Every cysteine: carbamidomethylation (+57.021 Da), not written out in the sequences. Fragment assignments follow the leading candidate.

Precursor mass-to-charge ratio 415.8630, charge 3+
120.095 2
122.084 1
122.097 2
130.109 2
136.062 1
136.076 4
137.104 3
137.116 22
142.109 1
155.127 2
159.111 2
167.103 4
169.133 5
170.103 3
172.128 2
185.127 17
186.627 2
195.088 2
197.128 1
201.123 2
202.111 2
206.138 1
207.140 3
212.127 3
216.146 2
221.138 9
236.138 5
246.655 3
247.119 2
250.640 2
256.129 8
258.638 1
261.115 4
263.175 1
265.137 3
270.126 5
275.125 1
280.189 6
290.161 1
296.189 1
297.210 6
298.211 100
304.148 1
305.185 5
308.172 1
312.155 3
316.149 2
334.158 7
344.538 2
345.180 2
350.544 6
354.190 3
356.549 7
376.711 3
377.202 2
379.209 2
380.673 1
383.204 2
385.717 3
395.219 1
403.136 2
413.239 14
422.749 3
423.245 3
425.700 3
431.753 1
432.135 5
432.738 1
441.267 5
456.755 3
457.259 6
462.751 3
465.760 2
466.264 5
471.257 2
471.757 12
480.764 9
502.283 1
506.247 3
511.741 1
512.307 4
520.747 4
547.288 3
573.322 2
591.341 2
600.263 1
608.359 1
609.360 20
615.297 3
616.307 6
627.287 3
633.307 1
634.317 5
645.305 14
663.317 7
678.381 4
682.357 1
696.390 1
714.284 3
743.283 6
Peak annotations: 185.13 (y1), 298.21 (y2), 413.24 (y3), 512.31 (y4), 609.36 (y5), 305.19 (y5++), 678.38 (y6-H3PO4), 422.75 (y7-H3PO4++), 506.25 (y8-H3PO4++), 206.14 (b2-H3PO4), 186.63 (b3-H3PO4++), 270.13 (b4-H3PO4++), 425.70 (b7-H3PO4++), 383.20 (prec-H3PO4+++), 312.16 (PVD internal), 423.25 (y7-H3PO4++ iso1)
ID: K(+8)S(ph)R(+10)S(ph)PVDLR(+10), 0.99
Elemental formula: C26[13C]18H82N6[15N]10O20P2
Error: -0.2 ppm
Share of listed intensity explained: 39%
Bond coverage: 5 of 8
Protein: Serine/threonine-protein kinase PRP4 homolog (PRP4K, Q13523)
Position in protein: 291-299
Measured neutral mass: 1244.567 Da
Residues whose order the peaks leave open: K1-S4

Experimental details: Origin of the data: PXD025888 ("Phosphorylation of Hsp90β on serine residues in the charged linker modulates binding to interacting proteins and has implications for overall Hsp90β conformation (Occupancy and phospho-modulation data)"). The sample material stems from Homo sapiens. Instrument: Orbitrap Fusion.